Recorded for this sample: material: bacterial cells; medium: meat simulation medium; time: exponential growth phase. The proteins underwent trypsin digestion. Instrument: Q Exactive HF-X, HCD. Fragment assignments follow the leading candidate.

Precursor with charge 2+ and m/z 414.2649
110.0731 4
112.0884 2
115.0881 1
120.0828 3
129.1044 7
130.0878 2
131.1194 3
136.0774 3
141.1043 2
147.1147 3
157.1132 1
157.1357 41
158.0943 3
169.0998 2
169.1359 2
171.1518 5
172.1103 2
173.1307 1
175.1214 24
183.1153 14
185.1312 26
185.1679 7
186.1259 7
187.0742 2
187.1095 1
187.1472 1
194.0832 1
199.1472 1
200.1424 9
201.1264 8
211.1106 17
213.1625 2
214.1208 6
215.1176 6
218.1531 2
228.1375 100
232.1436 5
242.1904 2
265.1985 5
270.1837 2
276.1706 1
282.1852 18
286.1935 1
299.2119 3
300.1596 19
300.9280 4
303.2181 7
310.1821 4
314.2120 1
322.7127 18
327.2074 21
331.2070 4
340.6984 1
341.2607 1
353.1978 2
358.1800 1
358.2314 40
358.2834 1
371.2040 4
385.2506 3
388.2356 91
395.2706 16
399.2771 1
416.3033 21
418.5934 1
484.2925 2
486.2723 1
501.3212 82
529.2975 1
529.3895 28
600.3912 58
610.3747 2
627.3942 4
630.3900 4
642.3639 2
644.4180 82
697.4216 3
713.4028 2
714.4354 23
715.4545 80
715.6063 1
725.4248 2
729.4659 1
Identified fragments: 175.1214 (y1) | 232.1436 (y2) | 388.2356 (y4) | 501.3212 (y5) | 600.3912 (y6) | 714.4354 (y7) | 228.1375 (b2) | 327.2074 (b3) | 158.0943 (y1-NH3) | 215.1176 (y2-NH3) | 484.2925 (y5-NH3) | 211.1106 (b2-NH3) | 310.1821 (b3-NH3) | 200.1424 (a2) | 299.2119 (a3) | 185.1679 (internal VI-CO) | 186.1259 (internal NV-CO) | 213.1625 (internal VI) | 214.1208 (internal NV) | 270.1837 (internal VIG) | 112.0884 (immonium R-NH3)
Likeliest peptide: LNVIGVGR
Conf.: very high, 99%
Elemental formula: C36H66N12O10 | Theoretical neutral mass: 826.5025 Da | Bond coverage: 6 of 7 | From protein: Cell division protein FtsA (ftsA, A0A1D2LTL3) | Protein positions: 29-36 | Organism: Brochothrix thermosphacta | Precursor neutral mass: 826.515 Da | Order not shown by the fragments: G5-V6